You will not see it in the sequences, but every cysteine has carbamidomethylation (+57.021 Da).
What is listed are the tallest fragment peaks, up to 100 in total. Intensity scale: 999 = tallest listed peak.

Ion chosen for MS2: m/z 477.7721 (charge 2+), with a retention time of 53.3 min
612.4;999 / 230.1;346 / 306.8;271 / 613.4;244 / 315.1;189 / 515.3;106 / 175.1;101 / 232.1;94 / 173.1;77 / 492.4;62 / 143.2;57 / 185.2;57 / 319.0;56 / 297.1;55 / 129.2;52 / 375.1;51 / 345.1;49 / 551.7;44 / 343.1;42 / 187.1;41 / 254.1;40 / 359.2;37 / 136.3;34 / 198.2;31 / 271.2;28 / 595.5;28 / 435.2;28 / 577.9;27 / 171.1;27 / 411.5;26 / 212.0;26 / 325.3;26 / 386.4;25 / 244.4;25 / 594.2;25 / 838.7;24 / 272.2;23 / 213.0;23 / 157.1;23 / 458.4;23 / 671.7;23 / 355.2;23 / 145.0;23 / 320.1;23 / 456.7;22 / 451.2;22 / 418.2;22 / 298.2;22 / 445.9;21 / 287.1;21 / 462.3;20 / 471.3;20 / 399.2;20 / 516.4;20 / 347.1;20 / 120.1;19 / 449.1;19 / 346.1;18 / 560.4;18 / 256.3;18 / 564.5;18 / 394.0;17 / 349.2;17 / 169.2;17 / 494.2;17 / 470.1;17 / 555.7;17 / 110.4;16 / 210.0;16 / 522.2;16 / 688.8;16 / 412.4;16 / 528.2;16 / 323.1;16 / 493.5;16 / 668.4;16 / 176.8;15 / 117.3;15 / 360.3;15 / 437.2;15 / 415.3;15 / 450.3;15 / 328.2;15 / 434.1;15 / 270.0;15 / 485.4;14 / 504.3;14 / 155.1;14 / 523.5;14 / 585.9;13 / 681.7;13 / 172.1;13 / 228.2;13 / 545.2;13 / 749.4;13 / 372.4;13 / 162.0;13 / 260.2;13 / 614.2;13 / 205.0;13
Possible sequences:
* DGGIPGVAIR (secure)
PTMs: none
Formula: C41H71N13O13
Precursor mass error: +0.2 ppm
Bond coverage: 7 of 9
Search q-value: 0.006
Protein: UDP-N-acetylenolpyruvoylglucosamine reductase (murB, A9VWV7)
Protein positions: 77-86
Taxon: Methylorubrum extorquens
Fragment annotation: {"a2": 145.0, "b2": 173.1, "y1": 175.1, "b3-H2O": 212.0, "b3": 230.1, "y2-NH3": 271.2, "y6^2": 306.8, "a4": 315.1, "b4": 343.1, "y3": 359.2, "y4": 458.4, "y5": 515.3, "y5 isotope": 516.4, "y6-NH3": 595.5, "y6": 612.4, "y6 isotope": 613.4}

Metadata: The sample under study is from Methylorubrum extorquens PA1. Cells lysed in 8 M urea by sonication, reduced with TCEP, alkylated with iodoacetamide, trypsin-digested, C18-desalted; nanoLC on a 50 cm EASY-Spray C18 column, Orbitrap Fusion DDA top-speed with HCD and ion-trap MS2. Sample conditions: strain: PA1; material: bacterial cells. enzyme=trypsin. Spectra were acquired by HCD fragmentation; the instrument was Orbitrap Fusion. The fragment scans are low resolution (about ±0.5 m/z).